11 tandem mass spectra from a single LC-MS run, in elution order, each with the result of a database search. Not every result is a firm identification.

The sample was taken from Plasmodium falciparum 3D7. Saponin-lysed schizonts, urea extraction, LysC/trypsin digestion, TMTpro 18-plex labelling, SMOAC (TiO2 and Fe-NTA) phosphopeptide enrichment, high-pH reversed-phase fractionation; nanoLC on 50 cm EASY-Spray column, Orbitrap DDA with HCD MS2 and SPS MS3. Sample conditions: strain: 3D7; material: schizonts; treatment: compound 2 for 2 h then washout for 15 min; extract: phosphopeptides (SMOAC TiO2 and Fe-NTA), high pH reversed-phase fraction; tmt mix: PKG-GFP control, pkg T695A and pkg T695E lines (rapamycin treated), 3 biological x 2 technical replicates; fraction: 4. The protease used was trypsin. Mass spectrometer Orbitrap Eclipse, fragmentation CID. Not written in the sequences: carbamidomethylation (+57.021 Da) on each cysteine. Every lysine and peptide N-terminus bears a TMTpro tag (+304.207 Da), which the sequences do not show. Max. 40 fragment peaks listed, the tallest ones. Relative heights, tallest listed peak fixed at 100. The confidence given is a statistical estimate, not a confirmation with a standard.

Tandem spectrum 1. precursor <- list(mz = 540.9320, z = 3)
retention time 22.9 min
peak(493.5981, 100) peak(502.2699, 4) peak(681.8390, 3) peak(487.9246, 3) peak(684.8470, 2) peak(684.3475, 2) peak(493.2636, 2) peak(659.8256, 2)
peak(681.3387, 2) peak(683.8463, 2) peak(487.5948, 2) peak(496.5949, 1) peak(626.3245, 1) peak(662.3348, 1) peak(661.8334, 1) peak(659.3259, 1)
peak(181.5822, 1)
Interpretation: YTS[+79.9663]RTNNQPR
Confidence: doubtful, 25%
Runners-up: YTSRT[+79.9663]NNQPR [doubtful, 20%]; YT[+79.9663]SRTNNQPR [doubtful, 15%]
Too few site-determining ions to place the modification firmly.
Peaks accounted for, taking the likeliest candidate:
peak(493.5981, 100)[unknown] peak(502.2699, 4)[unknown] peak(681.8390, 3)[unknown] peak(487.9246, 3)[unknown] peak(684.8470, 2)[unknown] peak(684.3475, 2)[unknown] peak(493.2636, 2)[unknown] peak(659.8256, 2)[unknown]
peak(681.3387, 2)[unknown] peak(683.8463, 2)[unknown] peak(487.5948, 2)[unknown] peak(496.5949, 1)[unknown] peak(626.3245, 1)[b8-H3PO4²⁺] peak(662.3348, 1)[unknown] peak(661.8334, 1)[unknown] peak(659.3259, 1)[unknown]
peak(181.5822, 1)[unknown]

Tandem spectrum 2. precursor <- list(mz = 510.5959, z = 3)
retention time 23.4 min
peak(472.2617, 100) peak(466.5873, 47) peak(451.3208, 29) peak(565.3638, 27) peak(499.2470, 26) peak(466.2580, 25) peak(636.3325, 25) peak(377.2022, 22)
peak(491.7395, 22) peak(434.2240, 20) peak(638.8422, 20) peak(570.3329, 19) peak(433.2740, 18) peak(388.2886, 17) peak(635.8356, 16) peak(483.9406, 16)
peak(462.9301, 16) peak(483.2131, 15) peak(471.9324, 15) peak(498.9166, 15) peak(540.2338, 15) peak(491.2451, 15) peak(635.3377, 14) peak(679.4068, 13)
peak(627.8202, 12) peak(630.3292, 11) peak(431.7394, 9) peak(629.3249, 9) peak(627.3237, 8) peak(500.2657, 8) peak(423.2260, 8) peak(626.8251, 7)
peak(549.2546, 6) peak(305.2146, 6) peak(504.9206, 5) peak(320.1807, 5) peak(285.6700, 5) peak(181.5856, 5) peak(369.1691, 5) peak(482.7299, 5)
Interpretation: QHS[+79.9663]NNNK
Confidence: confident, 99%
Peaks accounted for:
peak(472.2617, 100)[unknown] peak(466.5873, 47)[unknown] peak(451.3208, 29)[y1] peak(565.3638, 27)[y2] peak(499.2470, 26)[unknown] peak(466.2580, 25)[unknown] peak(636.3325, 25)[unknown] peak(377.2022, 22)[b4-H3PO4²⁺]
peak(491.7395, 22)[unknown] peak(434.2240, 20)[b5-H3PO4²⁺] peak(638.8422, 20)[unknown] peak(570.3329, 19)[b2] peak(433.2740, 18)[b1] peak(388.2886, 17)[unknown] peak(635.8356, 16)[unknown] peak(483.9406, 16)[unknown]
peak(462.9301, 16)[unknown] peak(483.2131, 15)[b5²⁺] peak(471.9324, 15)[unknown] peak(498.9166, 15)[unknown] peak(540.2338, 15)[b6²⁺] peak(491.2451, 15)[b6-H3PO4²⁺] peak(635.3377, 14)[unknown] peak(679.4068, 13)[y3]
peak(627.8202, 12)[unknown] peak(630.3292, 11)[unknown] peak(431.7394, 9)[y5-H3PO4²⁺] peak(629.3249, 9)[unknown] peak(627.3237, 8)[unknown] peak(500.2657, 8)[y6-H3PO4²⁺] peak(423.2260, 8)[unknown] peak(626.8251, 7)[unknown]
peak(549.2546, 6)[y6²⁺] peak(305.2146, 6)[intact tag] peak(504.9206, 5)[precursor-NH3³⁺] peak(320.1807, 5)[b3-H3PO4²⁺] peak(285.6700, 5)[b2²⁺] peak(181.5856, 5)[unknown] peak(369.1691, 5)[b3²⁺] peak(482.7299, 5)[unknown]

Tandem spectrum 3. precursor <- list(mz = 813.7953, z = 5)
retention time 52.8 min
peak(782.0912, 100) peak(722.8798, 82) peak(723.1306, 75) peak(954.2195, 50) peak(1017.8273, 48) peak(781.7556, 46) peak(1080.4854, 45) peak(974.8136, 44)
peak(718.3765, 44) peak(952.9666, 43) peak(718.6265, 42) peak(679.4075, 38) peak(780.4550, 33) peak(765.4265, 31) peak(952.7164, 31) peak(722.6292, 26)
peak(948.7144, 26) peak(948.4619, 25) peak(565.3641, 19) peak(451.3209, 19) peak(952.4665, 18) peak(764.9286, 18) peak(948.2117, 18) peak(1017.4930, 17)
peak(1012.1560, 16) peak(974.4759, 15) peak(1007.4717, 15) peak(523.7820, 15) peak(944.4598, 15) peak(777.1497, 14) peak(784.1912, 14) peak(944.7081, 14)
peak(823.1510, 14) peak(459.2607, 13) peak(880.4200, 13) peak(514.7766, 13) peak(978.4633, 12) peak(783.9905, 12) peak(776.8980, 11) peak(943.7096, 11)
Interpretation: TMES[+79.9663]ETDKREHEANNTLSQEEHTNNK
Confidence: tentative, 45%
Runners-up: T[+79.9663]MESETDKREHEANNTLSQEEHTNNK [doubtful, 35%]; TMESET[+79.9663]DKREHEANNTLSQEEHTNNK [doubtful, 5%]
Too few site-determining ions to place the modification firmly.
Peaks accounted for, taking the likeliest candidate:
peak(782.0912, 100)[unknown] peak(722.8798, 82)[unknown] peak(723.1306, 75)[unknown] peak(954.2195, 50)[unknown] peak(1017.8273, 48)[unknown] peak(781.7556, 46)[unknown] peak(1080.4854, 45)[b7-H3PO4] peak(974.8136, 44)[unknown]
peak(718.3765, 44)[unknown] peak(952.9666, 43)[unknown] peak(718.6265, 42)[unknown] peak(679.4075, 38)[y3] peak(780.4550, 33)[y4] peak(765.4265, 31)[unknown] peak(952.7164, 31)[unknown] peak(722.6292, 26)[unknown]
peak(948.7144, 26)[unknown] peak(948.4619, 25)[b10²⁺] peak(565.3641, 19)[y2] peak(451.3209, 19)[y1] peak(952.4665, 18)[unknown] peak(764.9286, 18)[unknown] peak(948.2117, 18)[unknown] peak(1017.4930, 17)[unknown]
peak(1012.1560, 16)[unknown] peak(974.4759, 15)[unknown] peak(1007.4717, 15)[unknown] peak(523.7820, 15)[y6²⁺] peak(944.4598, 15)[unknown] peak(777.1497, 14)[unknown] peak(784.1912, 14)[unknown] peak(944.7081, 14)[unknown]
peak(823.1510, 14)[unknown] peak(459.2607, 13)[y5²⁺] peak(880.4200, 13)[unknown] peak(514.7766, 13)[y6-H2O²⁺] peak(978.4633, 12)[unknown] peak(783.9905, 12)[unknown] peak(776.8980, 11)[unknown] peak(943.7096, 11)[unknown]

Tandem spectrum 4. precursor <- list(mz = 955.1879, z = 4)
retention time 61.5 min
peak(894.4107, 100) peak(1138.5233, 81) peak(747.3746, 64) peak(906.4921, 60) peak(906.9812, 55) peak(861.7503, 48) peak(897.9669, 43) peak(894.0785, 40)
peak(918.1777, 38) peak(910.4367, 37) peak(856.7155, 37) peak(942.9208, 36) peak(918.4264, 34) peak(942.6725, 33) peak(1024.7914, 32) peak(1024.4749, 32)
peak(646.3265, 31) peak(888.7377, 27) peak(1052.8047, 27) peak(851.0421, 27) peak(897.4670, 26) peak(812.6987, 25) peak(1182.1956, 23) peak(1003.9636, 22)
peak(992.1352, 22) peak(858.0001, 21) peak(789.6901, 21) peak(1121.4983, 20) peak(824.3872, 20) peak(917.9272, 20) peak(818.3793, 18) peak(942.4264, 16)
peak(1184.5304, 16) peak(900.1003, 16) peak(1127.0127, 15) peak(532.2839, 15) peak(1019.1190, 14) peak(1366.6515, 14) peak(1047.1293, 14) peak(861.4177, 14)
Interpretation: NS[+79.9663]NVEEHLRNNSIDMNNSNINNYTNQQTR
Confidence: fairly confident, 85%
Runners-up: NSNVEEHLRNNS[+79.9663]IDMNNSNINNYTNQQTR [doubtful, 5%]
Too few site-determining ions to place the modification firmly.
Peaks accounted for, taking the likeliest candidate:
peak(894.4107, 100)[b20³⁺ 13C] peak(1138.5233, 81)[y9] peak(747.3746, 64)[y6] peak(906.4921, 60)[unknown] peak(906.9812, 55)[unknown] peak(861.7503, 48)[unknown] peak(897.9669, 43)[b13-H3PO4²⁺ 13C] peak(894.0785, 40)[b20³⁺]
peak(918.1777, 38)[unknown] peak(910.4367, 37)[y7] peak(856.7155, 37)[unknown] peak(942.9208, 36)[unknown] peak(918.4264, 34)[unknown] peak(942.6725, 33)[unknown] peak(1024.7914, 32)[unknown] peak(1024.4749, 32)[y8]
peak(646.3265, 31)[y5] peak(888.7377, 27)[unknown] peak(1052.8047, 27)[unknown] peak(851.0421, 27)[unknown] peak(897.4670, 26)[b13-H3PO4²⁺] peak(812.6987, 25)[unknown] peak(1182.1956, 23)[unknown] peak(1003.9636, 22)[b14²⁺]
peak(992.1352, 22)[unknown] peak(858.0001, 21)[unknown] peak(789.6901, 21)[unknown] peak(1121.4983, 20)[y9-NH3] peak(824.3872, 20)[unknown] peak(917.9272, 20)[unknown] peak(818.3793, 18)[unknown] peak(942.4264, 16)[unknown]
peak(1184.5304, 16)[unknown] peak(900.1003, 16)[unknown] peak(1127.0127, 15)[unknown] peak(532.2839, 15)[y4] peak(1019.1190, 14)[unknown] peak(1366.6515, 14)[unknown] peak(1047.1293, 14)[unknown] peak(861.4177, 14)[unknown]

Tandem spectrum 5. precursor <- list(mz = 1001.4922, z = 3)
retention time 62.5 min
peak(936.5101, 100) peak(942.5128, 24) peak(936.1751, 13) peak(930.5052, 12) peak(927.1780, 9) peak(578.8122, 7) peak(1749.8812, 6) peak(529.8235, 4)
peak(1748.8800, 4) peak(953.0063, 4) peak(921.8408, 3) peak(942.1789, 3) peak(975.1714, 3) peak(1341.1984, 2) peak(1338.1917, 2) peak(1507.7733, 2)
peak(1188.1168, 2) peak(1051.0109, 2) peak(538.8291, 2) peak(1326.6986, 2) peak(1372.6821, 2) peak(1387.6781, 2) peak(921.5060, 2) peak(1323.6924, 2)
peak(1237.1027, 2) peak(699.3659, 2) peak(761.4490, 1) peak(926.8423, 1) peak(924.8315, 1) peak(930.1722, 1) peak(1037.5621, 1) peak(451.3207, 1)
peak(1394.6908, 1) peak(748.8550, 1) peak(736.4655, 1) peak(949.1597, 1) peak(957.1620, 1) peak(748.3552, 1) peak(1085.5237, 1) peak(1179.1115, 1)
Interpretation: QQTVFENNEISAT[+79.9663]PRS[+79.9663]ERK
Confidence: leaning, 70%
Runners-up: QQTVFENNEIS[+79.9663]ATPRS[+79.9663]ERK [doubtful, 15%]
Too few site-determining ions to place the modification firmly.
Peaks accounted for, taking the likeliest candidate:
peak(936.5101, 100)[unknown] peak(942.5128, 24)[unknown] peak(936.1751, 13)[unknown] peak(930.5052, 12)[unknown] peak(927.1780, 9)[unknown] peak(578.8122, 7)[y6²⁺] peak(1749.8812, 6)[b13-H3PO4 13C] peak(529.8235, 4)[y6-H3PO4²⁺]
peak(1748.8800, 4)[b13-H3PO4] peak(953.0063, 4)[unknown] peak(921.8408, 3)[unknown] peak(942.1789, 3)[unknown] peak(975.1714, 3)[unknown] peak(1341.1984, 2)[unknown] peak(1338.1917, 2)[unknown] peak(1507.7733, 2)[b10]
peak(1188.1168, 2)[unknown] peak(1051.0109, 2)[unknown] peak(538.8291, 2)[unknown] peak(1326.6986, 2)[unknown] peak(1372.6821, 2)[unknown] peak(1387.6781, 2)[unknown] peak(921.5060, 2)[unknown] peak(1323.6924, 2)[unknown]
peak(1237.1027, 2)[unknown] peak(699.3659, 2)[y9-H3PO4²⁺] peak(761.4490, 1)[b4] peak(926.8423, 1)[unknown] peak(924.8315, 1)[unknown] peak(930.1722, 1)[unknown] peak(1037.5621, 1)[b6] peak(451.3207, 1)[y1]
peak(1394.6908, 1)[b9] peak(748.8550, 1)[y9²⁺ 13C] peak(736.4655, 1)[y3] peak(949.1597, 1)[unknown] peak(957.1620, 1)[unknown] peak(748.3552, 1)[y9²⁺] peak(1085.5237, 1)[unknown] peak(1179.1115, 1)[unknown]

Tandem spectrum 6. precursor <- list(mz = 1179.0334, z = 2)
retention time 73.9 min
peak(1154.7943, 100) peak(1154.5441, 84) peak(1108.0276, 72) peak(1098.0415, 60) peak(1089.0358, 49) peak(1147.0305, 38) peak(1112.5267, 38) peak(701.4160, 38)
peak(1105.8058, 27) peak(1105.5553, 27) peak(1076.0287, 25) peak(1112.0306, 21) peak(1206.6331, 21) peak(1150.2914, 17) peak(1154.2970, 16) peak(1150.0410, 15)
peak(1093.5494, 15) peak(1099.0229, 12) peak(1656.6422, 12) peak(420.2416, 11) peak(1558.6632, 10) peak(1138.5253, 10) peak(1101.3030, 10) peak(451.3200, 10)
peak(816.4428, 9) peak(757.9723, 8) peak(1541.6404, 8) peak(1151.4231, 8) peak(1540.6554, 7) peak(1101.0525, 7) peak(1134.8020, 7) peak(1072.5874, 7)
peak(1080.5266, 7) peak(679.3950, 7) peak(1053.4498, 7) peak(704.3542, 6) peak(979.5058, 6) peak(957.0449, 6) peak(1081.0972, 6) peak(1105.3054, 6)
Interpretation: DNTS[+79.9663]M[+15.9949]SDINYDSYK
Confidence: tentative, 45%
Runners-up: DNTSM[+15.9949]S[+79.9663]DINYDSYK [doubtful, 30%]; DNT[+79.9663]SM[+15.9949]SDINYDSYK [doubtful, 20%]
Too few site-determining ions to place the modification firmly.
Peaks accounted for, taking the likeliest candidate:
peak(1154.7943, 100)[unknown] peak(1154.5441, 84)[unknown] peak(1108.0276, 72)[unknown] peak(1098.0415, 60)[unknown] peak(1089.0358, 49)[unknown] peak(1147.0305, 38)[precursor-CH4SO²⁺] peak(1112.5267, 38)[unknown] peak(701.4160, 38)[y3]
peak(1105.8058, 27)[unknown] peak(1105.5553, 27)[unknown] peak(1076.0287, 25)[unknown] peak(1112.0306, 21)[unknown] peak(1206.6331, 21)[y7] peak(1150.2914, 17)[unknown] peak(1154.2970, 16)[unknown] peak(1150.0410, 15)[unknown]
peak(1093.5494, 15)[y6] peak(1099.0229, 12)[unknown] peak(1656.6422, 12)[b11] peak(420.2416, 11)[b1] peak(1558.6632, 10)[b11-H3PO4] peak(1138.5253, 10)[unknown] peak(1101.3030, 10)[unknown] peak(451.3200, 10)[y1]
peak(816.4428, 9)[y4] peak(757.9723, 8)[unknown] peak(1541.6404, 8)[unknown] peak(1151.4231, 8)[b7] peak(1540.6554, 7)[unknown] peak(1101.0525, 7)[unknown] peak(1134.8020, 7)[unknown] peak(1072.5874, 7)[unknown]
peak(1080.5266, 7)[unknown] peak(679.3950, 7)[unknown] peak(1053.4498, 7)[b7-H3PO4] peak(704.3542, 6)[b4-H3PO4] peak(979.5058, 6)[y5] peak(957.0449, 6)[unknown] peak(1081.0972, 6)[unknown] peak(1105.3054, 6)[unknown]

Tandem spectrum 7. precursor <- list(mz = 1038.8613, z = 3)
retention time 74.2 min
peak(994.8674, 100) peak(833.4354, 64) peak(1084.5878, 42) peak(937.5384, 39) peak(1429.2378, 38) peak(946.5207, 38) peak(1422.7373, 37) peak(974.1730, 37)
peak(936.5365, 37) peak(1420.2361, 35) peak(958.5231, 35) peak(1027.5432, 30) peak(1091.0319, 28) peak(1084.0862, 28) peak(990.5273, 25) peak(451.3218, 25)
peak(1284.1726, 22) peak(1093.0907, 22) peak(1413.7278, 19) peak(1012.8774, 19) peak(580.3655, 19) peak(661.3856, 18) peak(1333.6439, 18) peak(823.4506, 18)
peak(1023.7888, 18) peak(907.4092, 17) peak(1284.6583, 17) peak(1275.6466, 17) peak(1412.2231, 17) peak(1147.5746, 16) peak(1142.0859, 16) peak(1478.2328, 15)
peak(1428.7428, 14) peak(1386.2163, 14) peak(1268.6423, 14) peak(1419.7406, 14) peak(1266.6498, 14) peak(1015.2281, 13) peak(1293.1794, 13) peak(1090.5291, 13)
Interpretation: ENIGDISS[+79.9663]SKENTDINEEK
Confidence: tentative, 40%
Runners-up: ENIGDISSS[+79.9663]KENTDINEEK [doubtful, 25%]; ENIGDIS[+79.9663]SSKENTDINEEK [doubtful, 20%]
Too few site-determining ions to place the modification firmly.
Peaks accounted for, taking the likeliest candidate:
peak(994.8674, 100)[unknown] peak(833.4354, 64)[b5] peak(1084.5878, 42)[unknown] peak(937.5384, 39)[y5 13C] peak(1429.2378, 38)[unknown] peak(946.5207, 38)[b6] peak(1422.7373, 37)[unknown] peak(974.1730, 37)[unknown]
peak(936.5365, 37)[y5] peak(1420.2361, 35)[unknown] peak(958.5231, 35)[unknown] peak(1027.5432, 30)[unknown] peak(1091.0319, 28)[unknown] peak(1084.0862, 28)[unknown] peak(990.5273, 25)[unknown] peak(451.3218, 25)[y1]
peak(1284.1726, 22)[unknown] peak(1093.0907, 22)[unknown] peak(1413.7278, 19)[unknown] peak(1012.8774, 19)[unknown] peak(580.3655, 19)[y2] peak(661.3856, 18)[b3] peak(1333.6439, 18)[unknown] peak(823.4506, 18)[y4]
peak(1023.7888, 18)[unknown] peak(907.4092, 17)[unknown] peak(1284.6583, 17)[unknown] peak(1275.6466, 17)[unknown] peak(1412.2231, 17)[unknown] peak(1147.5746, 16)[unknown] peak(1142.0859, 16)[unknown] peak(1478.2328, 15)[unknown]
peak(1428.7428, 14)[unknown] peak(1386.2163, 14)[unknown] peak(1268.6423, 14)[unknown] peak(1419.7406, 14)[unknown] peak(1266.6498, 14)[y8] peak(1015.2281, 13)[unknown] peak(1293.1794, 13)[unknown] peak(1090.5291, 13)[unknown]

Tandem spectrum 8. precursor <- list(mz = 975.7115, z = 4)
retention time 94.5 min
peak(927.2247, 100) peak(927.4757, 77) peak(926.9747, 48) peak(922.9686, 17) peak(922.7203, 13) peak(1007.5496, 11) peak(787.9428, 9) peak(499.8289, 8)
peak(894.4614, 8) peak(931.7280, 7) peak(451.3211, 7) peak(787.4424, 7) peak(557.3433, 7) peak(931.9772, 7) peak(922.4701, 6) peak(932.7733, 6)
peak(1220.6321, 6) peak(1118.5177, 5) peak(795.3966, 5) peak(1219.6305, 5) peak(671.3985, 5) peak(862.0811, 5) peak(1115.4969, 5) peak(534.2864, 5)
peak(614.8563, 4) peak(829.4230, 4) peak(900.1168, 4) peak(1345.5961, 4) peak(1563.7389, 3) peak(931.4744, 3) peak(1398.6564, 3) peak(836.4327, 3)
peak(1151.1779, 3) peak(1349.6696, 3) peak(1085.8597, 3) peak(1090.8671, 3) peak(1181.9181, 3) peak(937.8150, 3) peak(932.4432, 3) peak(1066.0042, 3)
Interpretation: NDNFVLPDNNDEVRS[+79.9663]DYS[+79.9663]IDDKDK
Confidence: fairly confident, 85%
Peaks accounted for:
peak(927.2247, 100)[unknown] peak(927.4757, 77)[unknown] peak(926.9747, 48)[unknown] peak(922.9686, 17)[unknown] peak(922.7203, 13)[unknown] peak(1007.5496, 11)[b6] peak(787.9428, 9)[y8-H3PO4²⁺ 13C] peak(499.8289, 8)[y3²⁺]
peak(894.4614, 8)[b5] peak(931.7280, 7)[unknown] peak(451.3211, 7)[y1] peak(787.4424, 7)[y8-H3PO4²⁺] peak(557.3433, 7)[y4²⁺] peak(931.9772, 7)[unknown] peak(922.4701, 6)[unknown] peak(932.7733, 6)[unknown]
peak(1220.6321, 6)[b8 13C] peak(1118.5177, 5)[unknown] peak(795.3966, 5)[b4] peak(1219.6305, 5)[b8] peak(671.3985, 5)[y6²⁺] peak(862.0811, 5)[unknown] peak(1115.4969, 5)[unknown] peak(534.2864, 5)[b2]
peak(614.8563, 4)[y5²⁺] peak(829.4230, 4)[unknown] peak(900.1168, 4)[unknown] peak(1345.5961, 4)[unknown] peak(1563.7389, 3)[unknown] peak(931.4744, 3)[unknown] peak(1398.6564, 3)[unknown] peak(836.4327, 3)[y8²⁺]
peak(1151.1779, 3)[unknown] peak(1349.6696, 3)[unknown] peak(1085.8597, 3)[unknown] peak(1090.8671, 3)[unknown] peak(1181.9181, 3)[unknown] peak(937.8150, 3)[unknown] peak(932.4432, 3)[unknown] peak(1066.0042, 3)[b16-H3PO4²⁺]

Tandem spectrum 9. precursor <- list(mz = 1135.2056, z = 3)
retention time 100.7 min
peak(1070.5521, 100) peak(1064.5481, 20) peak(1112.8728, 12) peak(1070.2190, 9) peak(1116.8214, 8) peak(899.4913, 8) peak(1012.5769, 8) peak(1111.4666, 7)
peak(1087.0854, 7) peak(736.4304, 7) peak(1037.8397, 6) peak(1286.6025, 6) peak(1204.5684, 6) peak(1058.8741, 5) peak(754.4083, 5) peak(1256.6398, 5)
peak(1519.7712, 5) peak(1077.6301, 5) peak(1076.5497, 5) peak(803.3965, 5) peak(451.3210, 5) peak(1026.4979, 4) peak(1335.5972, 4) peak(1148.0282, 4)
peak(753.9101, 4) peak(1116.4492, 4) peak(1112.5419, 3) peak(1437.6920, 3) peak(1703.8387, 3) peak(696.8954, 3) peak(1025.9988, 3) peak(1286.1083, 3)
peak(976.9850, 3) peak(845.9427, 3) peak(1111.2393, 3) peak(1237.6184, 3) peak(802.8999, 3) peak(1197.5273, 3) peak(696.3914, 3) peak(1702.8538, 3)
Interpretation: EGLNKS[+79.9663]GDDNS[+79.9663]YVEDIYGNNK
Confidence: leaning, 65%
Runners-up: EGLNKS[+79.9663]GDDNSY[+79.9663]VEDIYGNNK [doubtful, 25%]
Too few site-determining ions to place the modification firmly.
Peaks accounted for, taking the likeliest candidate:
peak(1070.5521, 100)[unknown] peak(1064.5481, 20)[unknown] peak(1112.8728, 12)[unknown] peak(1070.2190, 9)[unknown] peak(1116.8214, 8)[unknown] peak(899.4913, 8)[y5] peak(1012.5769, 8)[y6] peak(1111.4666, 7)[unknown]
peak(1087.0854, 7)[unknown] peak(736.4304, 7)[y4] peak(1037.8397, 6)[unknown] peak(1286.6025, 6)[unknown] peak(1204.5684, 6)[unknown] peak(1058.8741, 5)[unknown] peak(754.4083, 5)[b9-H3PO4²⁺ 13C] peak(1256.6398, 5)[y8]
peak(1519.7712, 5)[unknown] peak(1077.6301, 5)[unknown] peak(1076.5497, 5)[unknown] peak(803.3965, 5)[b9²⁺ 13C] peak(451.3210, 5)[y1] peak(1026.4979, 4)[unknown] peak(1335.5972, 4)[unknown] peak(1148.0282, 4)[unknown]
peak(753.9101, 4)[b9-H3PO4²⁺] peak(1116.4492, 4)[unknown] peak(1112.5419, 3)[unknown] peak(1437.6920, 3)[unknown] peak(1703.8387, 3)[unknown] peak(696.8954, 3)[b8-H3PO4²⁺ 13C] peak(1025.9988, 3)[unknown] peak(1286.1083, 3)[unknown]
peak(976.9850, 3)[unknown] peak(845.9427, 3)[unknown] peak(1111.2393, 3)[unknown] peak(1237.6184, 3)[unknown] peak(802.8999, 3)[b9²⁺] peak(1197.5273, 3)[unknown] peak(696.3914, 3)[b8-H3PO4²⁺] peak(1702.8538, 3)[unknown]

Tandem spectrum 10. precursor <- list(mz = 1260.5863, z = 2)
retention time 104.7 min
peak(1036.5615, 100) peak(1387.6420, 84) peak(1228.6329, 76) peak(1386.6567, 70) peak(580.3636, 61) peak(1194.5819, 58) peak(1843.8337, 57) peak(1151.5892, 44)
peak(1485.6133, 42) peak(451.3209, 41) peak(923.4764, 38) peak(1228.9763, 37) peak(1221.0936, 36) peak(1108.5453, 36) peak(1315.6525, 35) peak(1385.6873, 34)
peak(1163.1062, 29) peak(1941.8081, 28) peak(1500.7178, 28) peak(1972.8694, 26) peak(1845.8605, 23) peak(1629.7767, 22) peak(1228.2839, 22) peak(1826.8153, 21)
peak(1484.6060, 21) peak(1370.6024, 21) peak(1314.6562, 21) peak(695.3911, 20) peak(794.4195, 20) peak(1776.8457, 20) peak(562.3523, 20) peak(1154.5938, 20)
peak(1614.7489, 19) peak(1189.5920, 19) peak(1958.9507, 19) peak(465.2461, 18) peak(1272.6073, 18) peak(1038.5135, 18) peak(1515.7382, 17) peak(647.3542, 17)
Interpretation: CIS[+79.9663]FNEAYDLNNDEK
Confidence: confident, 99%
Peaks accounted for:
peak(1036.5615, 100)[y6] peak(1387.6420, 84)[unknown] peak(1228.6329, 76)[unknown] peak(1386.6567, 70)[unknown] peak(580.3636, 61)[y2] peak(1194.5819, 58)[unknown] peak(1843.8337, 57)[unknown] peak(1151.5892, 44)[y7]
peak(1485.6133, 42)[unknown] peak(451.3209, 41)[y1] peak(923.4764, 38)[y5] peak(1228.9763, 37)[unknown] peak(1221.0936, 36)[unknown] peak(1108.5453, 36)[b7-H3PO4] peak(1315.6525, 35)[unknown] peak(1385.6873, 34)[y9]
peak(1163.1062, 29)[unknown] peak(1941.8081, 28)[unknown] peak(1500.7178, 28)[unknown] peak(1972.8694, 26)[unknown] peak(1845.8605, 23)[unknown] peak(1629.7767, 22)[unknown] peak(1228.2839, 22)[unknown] peak(1826.8153, 21)[unknown]
peak(1484.6060, 21)[b9] peak(1370.6024, 21)[unknown] peak(1314.6562, 21)[y8] peak(695.3911, 20)[y3] peak(794.4195, 20)[b4-H3PO4] peak(1776.8457, 20)[unknown] peak(562.3523, 20)[y2-H2O] peak(1154.5938, 20)[unknown]
peak(1614.7489, 19)[unknown] peak(1189.5920, 19)[unknown] peak(1958.9507, 19)[unknown] peak(465.2461, 18)[b1] peak(1272.6073, 18)[unknown] peak(1038.5135, 18)[unknown] peak(1515.7382, 17)[unknown] peak(647.3542, 17)[b3-H3PO4]

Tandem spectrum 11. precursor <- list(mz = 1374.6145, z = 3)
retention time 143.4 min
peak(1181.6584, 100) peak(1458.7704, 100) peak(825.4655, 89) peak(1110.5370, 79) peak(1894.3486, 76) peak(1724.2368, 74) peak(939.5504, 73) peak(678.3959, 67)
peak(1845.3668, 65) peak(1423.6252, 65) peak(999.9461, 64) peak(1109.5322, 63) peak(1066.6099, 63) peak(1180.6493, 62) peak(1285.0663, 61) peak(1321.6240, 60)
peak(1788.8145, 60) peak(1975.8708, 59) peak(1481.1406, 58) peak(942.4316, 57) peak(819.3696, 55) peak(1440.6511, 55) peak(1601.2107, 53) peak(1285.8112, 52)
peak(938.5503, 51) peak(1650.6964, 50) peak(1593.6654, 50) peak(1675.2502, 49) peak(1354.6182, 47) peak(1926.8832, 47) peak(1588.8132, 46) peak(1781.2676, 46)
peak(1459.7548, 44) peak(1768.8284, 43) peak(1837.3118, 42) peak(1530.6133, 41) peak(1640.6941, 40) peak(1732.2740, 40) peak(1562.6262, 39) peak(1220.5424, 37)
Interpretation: HIM[+15.9949]EYDNS[+79.9663]ENTIDDLSEEENYNQLFNLLYR
Confidence: doubtful, 25%
Runners-up: HIM[+15.9949]EYDNSENTIDDLS[+79.9663]EEENYNQLFNLLYR [doubtful, 20%]; HIM[+15.9949]EYDNSENT[+79.9663]IDDLSEEENYNQLFNLLYR [doubtful, 10%]
Too few site-determining ions to place the modification firmly.
Peaks accounted for, taking the likeliest candidate:
peak(1181.6584, 100)[unknown] peak(1458.7704, 100)[unknown] peak(825.4655, 89)[y6] peak(1110.5370, 79)[b6 13C] peak(1894.3486, 76)[unknown] peak(1724.2368, 74)[unknown] peak(939.5504, 73)[unknown] peak(678.3959, 67)[y5]
peak(1845.3668, 65)[unknown] peak(1423.6252, 65)[unknown] peak(999.9461, 64)[unknown] peak(1109.5322, 63)[b6] peak(1066.6099, 63)[y8] peak(1180.6493, 62)[y9] peak(1285.0663, 61)[unknown] peak(1321.6240, 60)[unknown]
peak(1788.8145, 60)[unknown] peak(1975.8708, 59)[unknown] peak(1481.1406, 58)[unknown] peak(942.4316, 57)[unknown] peak(819.3696, 55)[unknown] peak(1440.6511, 55)[unknown] peak(1601.2107, 53)[unknown] peak(1285.8112, 52)[unknown]
peak(938.5503, 51)[y7] peak(1650.6964, 50)[unknown] peak(1593.6654, 50)[unknown] peak(1675.2502, 49)[unknown] peak(1354.6182, 47)[unknown] peak(1926.8832, 47)[unknown] peak(1588.8132, 46)[unknown] peak(1781.2676, 46)[unknown]
peak(1459.7548, 44)[unknown] peak(1768.8284, 43)[unknown] peak(1837.3118, 42)[unknown] peak(1530.6133, 41)[unknown] peak(1640.6941, 40)[b24-NH3²⁺] peak(1732.2740, 40)[unknown] peak(1562.6262, 39)[unknown] peak(1220.5424, 37)[unknown]